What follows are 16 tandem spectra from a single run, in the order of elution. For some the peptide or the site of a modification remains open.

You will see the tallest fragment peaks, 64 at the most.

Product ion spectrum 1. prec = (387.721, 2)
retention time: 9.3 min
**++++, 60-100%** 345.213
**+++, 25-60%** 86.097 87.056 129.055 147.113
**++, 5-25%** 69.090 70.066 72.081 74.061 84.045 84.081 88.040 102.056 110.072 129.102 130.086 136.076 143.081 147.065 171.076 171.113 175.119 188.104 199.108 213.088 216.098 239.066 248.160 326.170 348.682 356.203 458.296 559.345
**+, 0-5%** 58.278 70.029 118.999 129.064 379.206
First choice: unassigned

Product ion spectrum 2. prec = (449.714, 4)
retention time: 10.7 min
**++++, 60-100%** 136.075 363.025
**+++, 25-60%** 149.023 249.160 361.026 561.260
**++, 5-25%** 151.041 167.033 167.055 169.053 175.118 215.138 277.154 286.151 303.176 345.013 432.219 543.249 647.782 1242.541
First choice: YLEAQHHQEVEEQR (confidence 90%)
Mods: none
Theoretical neutral mass: 1794.8285 Da
Stretches of unproven order: Y1-L2, E3-V10
Explained peaks:
m/z 175.118: y1+
m/z 303.176: y2+
m/z 432.219: y3+
m/z 561.260: y4+
m/z 277.154: b2+
m/z 286.151: y2-NH3+
m/z 543.249: y4-H2O+
m/z 249.160: a2+
m/z 136.075: imm Y

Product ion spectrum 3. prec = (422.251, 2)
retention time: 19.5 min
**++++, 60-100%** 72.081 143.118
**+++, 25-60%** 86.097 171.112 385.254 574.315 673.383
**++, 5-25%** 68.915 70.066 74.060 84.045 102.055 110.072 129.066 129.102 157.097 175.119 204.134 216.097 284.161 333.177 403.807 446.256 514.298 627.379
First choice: AVVGALEGK (confidence 90%)
Mods: none
Theoretical neutral mass: 842.4862 Da
Stretches of unproven order: A1-V2, G4-A5, G8-K9
Explained peaks:
m/z 204.134: y2+
m/z 333.177: y3+
m/z 446.256: y4+
m/z 574.315: y6+
m/z 673.383: y7+
m/z 171.112: b2+
m/z 129.102: y1-H2O+
m/z 143.118: a2+
m/z 129.066: int. GA
m/z 157.097: int. VG
m/z 72.081: imm V
m/z 84.045: imm E-H2O
m/z 86.097: imm L/I
m/z 102.055: imm E

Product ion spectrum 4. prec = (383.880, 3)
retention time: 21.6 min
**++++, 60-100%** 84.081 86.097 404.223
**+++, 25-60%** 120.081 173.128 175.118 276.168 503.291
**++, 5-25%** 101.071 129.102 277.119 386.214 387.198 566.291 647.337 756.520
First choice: KSISSGSQISR (confidence 75%)
Explained peaks:
m/z 175.118: y1+
m/z 503.291: b5+
m/z 647.337: b7+
m/z 84.081: imm K-NH3
m/z 86.097: imm L/I
m/z 101.071: imm Q

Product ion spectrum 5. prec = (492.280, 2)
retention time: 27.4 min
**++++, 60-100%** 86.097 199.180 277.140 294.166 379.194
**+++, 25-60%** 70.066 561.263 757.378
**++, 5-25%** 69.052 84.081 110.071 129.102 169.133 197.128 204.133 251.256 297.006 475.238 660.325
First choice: LIPVNNEGK (confidence 90%)
Mods: none
Theoretical neutral mass: 982.5447 Da
Stretches of unproven order: N5-E7, G8-K9
Explained peaks:
m/z 204.133: y2+
m/z 561.263: y5+
m/z 660.325: y6+
m/z 757.378: y7+
m/z 379.194: y7++
m/z 129.102: y1-H2O+
m/z 199.180: a2+
m/z 169.133: int. PV-CO
m/z 197.128: int. PV
m/z 70.066: imm P
m/z 84.081: imm K-NH3
m/z 86.097: imm L/I

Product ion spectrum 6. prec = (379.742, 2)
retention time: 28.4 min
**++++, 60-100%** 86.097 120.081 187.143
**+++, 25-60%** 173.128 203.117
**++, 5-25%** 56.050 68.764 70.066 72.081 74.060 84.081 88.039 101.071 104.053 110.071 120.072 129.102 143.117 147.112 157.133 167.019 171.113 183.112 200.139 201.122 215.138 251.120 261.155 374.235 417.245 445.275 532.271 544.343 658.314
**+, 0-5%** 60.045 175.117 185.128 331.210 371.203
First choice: TIVAINK (confidence 85%)
Mods: none
Theoretical neutral mass: 757.4698 Da
Stretches of unproven order: T1-I2
Explained peaks:
m/z 147.112: y1+
m/z 261.155: y2+
m/z 374.235: y3+
m/z 445.275: y4+
m/z 544.343: y5+
m/z 215.138: b2+
m/z 129.102: y1-H2O+
m/z 74.060: a1+
m/z 187.143: a2+
m/z 143.117: int. VA-CO
m/z 157.133: int. AI-CO
m/z 171.113: int. VA
m/z 185.128: int. AI
m/z 72.081: imm V
m/z 84.081: imm K-NH3
m/z 86.097: imm L/I

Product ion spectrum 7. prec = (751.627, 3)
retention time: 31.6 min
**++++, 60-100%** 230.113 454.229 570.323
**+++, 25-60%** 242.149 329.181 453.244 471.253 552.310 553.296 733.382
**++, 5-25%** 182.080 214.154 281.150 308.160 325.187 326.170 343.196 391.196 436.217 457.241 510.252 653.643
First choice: none found

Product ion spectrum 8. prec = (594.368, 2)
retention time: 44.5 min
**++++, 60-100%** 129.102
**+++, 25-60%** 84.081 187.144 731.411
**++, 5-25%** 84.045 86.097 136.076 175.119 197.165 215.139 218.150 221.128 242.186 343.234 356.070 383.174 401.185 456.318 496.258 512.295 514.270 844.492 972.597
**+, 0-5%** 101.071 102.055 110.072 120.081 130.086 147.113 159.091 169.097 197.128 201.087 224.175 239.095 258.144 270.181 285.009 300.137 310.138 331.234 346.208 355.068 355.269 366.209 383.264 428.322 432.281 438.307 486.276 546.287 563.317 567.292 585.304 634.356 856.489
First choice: no reliable match

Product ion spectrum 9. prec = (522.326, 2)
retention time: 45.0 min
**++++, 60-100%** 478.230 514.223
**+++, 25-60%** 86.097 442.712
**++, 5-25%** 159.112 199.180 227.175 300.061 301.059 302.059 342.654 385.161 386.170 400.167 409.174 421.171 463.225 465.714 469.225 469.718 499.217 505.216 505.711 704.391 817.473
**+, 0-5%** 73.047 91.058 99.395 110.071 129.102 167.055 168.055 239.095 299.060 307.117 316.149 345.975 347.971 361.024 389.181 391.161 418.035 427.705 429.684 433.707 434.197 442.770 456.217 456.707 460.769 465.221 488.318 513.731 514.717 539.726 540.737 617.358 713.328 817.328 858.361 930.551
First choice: ILISEVITR (confidence 85%)
Mods: none
Theoretical neutral mass: 1042.6386 Da
Stretches of unproven order: V6-R9
Explained peaks:
m/z 488.318: y4+
m/z 617.358: y5+
m/z 704.391: y6+
m/z 817.473: y7+
m/z 930.551: y8+
m/z 227.175: b2+
m/z 199.180: a2+
m/z 86.097: imm L/I

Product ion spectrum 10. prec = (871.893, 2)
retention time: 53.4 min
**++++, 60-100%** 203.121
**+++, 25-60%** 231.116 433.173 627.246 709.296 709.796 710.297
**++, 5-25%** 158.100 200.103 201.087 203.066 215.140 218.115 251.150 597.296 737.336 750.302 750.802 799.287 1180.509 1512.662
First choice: unidentified

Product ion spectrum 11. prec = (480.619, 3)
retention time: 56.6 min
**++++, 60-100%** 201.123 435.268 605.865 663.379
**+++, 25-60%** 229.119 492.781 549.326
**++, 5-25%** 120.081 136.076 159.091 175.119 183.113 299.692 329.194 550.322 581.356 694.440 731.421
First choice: unknown

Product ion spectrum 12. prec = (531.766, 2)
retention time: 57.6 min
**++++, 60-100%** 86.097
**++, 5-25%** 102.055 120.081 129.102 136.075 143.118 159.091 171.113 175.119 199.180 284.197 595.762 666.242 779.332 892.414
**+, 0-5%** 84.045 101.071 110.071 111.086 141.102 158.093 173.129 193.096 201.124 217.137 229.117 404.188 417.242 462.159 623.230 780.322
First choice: unassigned

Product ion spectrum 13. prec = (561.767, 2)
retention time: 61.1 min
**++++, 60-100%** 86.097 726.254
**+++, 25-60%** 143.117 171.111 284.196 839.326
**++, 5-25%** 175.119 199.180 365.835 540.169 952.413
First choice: VIALESCECR (confidence 60%); alternatively VAILESCECR (confidence 15%)
Explained peaks for the first candidate:
m/z 175.119: y1+
m/z 726.254: y6+
m/z 839.326: y7+
m/z 284.196: b3+
m/z 86.097: imm L/I

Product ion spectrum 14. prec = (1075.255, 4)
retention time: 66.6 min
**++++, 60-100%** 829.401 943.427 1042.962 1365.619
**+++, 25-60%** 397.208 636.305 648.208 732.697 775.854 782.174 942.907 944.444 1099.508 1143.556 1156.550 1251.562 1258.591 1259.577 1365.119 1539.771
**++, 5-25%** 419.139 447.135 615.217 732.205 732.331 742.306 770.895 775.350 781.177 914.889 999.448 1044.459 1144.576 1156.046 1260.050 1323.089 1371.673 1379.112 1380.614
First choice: no confident match

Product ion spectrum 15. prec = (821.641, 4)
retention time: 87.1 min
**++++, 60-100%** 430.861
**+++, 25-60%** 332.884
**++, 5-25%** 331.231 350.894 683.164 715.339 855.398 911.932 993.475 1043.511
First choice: QVNMELYASYVYLSMSYYFDRDDVALK (confidence 60%)
Explained peaks:
m/z 331.231: y3+
m/z 855.398: y14++
m/z 911.932: y15++
m/z 715.339: b6+

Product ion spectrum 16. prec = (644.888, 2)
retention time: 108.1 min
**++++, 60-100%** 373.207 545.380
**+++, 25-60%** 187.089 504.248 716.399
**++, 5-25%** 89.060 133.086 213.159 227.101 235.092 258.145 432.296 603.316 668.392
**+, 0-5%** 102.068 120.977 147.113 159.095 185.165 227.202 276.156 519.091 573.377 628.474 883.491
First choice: unassigned

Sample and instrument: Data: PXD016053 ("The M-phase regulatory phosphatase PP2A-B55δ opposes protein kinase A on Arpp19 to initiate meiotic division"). The sample under study is from Xenopus laevis. Proteins trypsin-digested overnight, desalted on ZipTip C18; nanoLC (50 cm PepMap C18, 98 min gradient) on Q Exactive Plus, full scan 70,000 resolution, HCD Top20 data-dependent MS/MS. Digestion was done with trypsin. The spectra were recorded on Q Exactive Plus.